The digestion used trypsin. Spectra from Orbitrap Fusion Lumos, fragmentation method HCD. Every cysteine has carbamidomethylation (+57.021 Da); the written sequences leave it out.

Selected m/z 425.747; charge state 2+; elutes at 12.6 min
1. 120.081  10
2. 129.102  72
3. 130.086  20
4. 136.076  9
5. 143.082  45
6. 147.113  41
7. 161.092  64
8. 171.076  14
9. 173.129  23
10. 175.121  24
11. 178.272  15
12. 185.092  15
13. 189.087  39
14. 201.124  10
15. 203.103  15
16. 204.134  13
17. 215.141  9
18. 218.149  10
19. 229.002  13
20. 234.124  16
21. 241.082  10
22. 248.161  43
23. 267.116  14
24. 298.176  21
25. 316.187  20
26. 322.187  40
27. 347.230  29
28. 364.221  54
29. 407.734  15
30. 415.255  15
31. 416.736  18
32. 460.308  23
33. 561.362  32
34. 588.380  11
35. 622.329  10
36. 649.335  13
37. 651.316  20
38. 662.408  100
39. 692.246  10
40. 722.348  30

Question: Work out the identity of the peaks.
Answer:
129.102	y1-H2O
130.086	y1-NH3
147.113	y1
161.092	a2
171.076	b2-H2O
173.129	int(VT-CO)
185.092	int(TT-H2O)
189.087	b2
201.124	int(VT)
203.103	int(TT)
215.141	int(TL)
248.161	y2
298.176	int(TTL-H2O)
316.187	int(TTL)
347.230	y3
415.255	int(TTLV)
416.736	parent-H2O++
460.308	y4
561.362	y5
662.408	y6

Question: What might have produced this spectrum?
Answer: STTTLVTK
Assignment confidence: 99%

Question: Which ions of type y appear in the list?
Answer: y1, y2, y3, y4, y5 and y6.

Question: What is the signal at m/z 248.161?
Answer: m/z 248.161 represents y2, namely the last 2 residues (TK), charge 1+.

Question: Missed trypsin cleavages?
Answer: Count: 0.